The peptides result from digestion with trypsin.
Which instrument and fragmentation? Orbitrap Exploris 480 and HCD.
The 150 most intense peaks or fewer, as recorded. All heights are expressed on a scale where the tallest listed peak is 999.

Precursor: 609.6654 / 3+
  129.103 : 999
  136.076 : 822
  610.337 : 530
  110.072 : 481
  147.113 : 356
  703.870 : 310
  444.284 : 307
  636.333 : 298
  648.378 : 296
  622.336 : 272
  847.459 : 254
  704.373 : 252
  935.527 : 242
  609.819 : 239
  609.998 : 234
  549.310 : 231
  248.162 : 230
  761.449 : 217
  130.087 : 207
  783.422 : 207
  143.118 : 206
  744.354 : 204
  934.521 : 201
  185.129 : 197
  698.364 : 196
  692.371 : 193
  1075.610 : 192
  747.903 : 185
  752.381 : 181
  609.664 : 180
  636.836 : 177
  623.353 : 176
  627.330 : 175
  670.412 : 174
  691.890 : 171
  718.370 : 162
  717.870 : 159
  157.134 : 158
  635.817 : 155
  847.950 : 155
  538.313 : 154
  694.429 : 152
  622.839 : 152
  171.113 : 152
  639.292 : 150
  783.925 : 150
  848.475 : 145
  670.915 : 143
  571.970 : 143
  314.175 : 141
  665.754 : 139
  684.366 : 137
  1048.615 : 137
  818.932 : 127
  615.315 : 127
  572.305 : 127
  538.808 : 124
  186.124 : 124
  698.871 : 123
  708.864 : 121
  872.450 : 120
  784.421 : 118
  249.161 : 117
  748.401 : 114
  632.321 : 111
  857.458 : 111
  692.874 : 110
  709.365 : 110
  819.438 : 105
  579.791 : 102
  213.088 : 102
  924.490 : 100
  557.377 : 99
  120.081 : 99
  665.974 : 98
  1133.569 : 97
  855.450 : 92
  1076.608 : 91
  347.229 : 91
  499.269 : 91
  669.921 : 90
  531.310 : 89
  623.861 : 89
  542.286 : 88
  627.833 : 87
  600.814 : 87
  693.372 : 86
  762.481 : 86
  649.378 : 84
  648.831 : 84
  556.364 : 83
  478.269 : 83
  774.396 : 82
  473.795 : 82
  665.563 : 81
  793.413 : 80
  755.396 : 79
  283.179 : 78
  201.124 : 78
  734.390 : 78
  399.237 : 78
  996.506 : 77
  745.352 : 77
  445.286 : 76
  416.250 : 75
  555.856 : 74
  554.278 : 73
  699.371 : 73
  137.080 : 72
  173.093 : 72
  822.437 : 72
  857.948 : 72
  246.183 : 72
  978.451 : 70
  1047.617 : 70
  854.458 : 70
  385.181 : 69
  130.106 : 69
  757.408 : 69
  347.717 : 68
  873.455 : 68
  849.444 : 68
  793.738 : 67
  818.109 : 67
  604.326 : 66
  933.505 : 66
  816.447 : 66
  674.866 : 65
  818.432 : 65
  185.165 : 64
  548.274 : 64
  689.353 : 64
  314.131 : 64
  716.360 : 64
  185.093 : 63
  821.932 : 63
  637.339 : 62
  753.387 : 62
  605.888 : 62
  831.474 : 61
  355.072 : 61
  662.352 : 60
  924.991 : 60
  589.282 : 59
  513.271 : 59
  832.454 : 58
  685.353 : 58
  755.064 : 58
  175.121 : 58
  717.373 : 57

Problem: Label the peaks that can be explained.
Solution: y1 +K = 147.113, y2 +T = 248.162, y3 +V = 347.229, y4 +P = 444.284, y5 +L = 557.377, y6 +H = 694.429, y6++ = 347.717, y7 +H = 831.474, y7++ = 416.250, y9 +PF = 1075.610, y9++ = 538.313, y11++ +GI = 623.353, y12++ +H = 691.890, y13++ +M = 757.408, y14++ +E = 821.932, y15++ +A = 857.458, y15+++ = 571.970, b2 +IA = 185.129, b3 +E = 314.175, b6 +MHG = 639.292, b7 +I = 752.381, b8 +P = 849.444, b9 +F = 996.506, b10 +H = 1133.569, b11++ +H = 635.817, b12++ +L = 692.371, y1-H2O = 129.103, y1-NH3 = 130.087, a2 = 157.134, precursor+++ = 609.664, immonium H = 110.072, immonium F = 120.081, y1-H2O M+1 = 130.106, y4 M+1 = 445.286, y15+++ M+1 = 572.305, precursor+++ M+1 = 609.998, y11++ M+1 = 623.861, b12++ M+1 = 692.874, b12++ M+2 = 693.372, b7 M+1 = 753.387, y14++ M+1 = 822.437, y9 M+1 = 1076.608

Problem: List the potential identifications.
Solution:
- IAEMHGIPFHHLPVTK	99%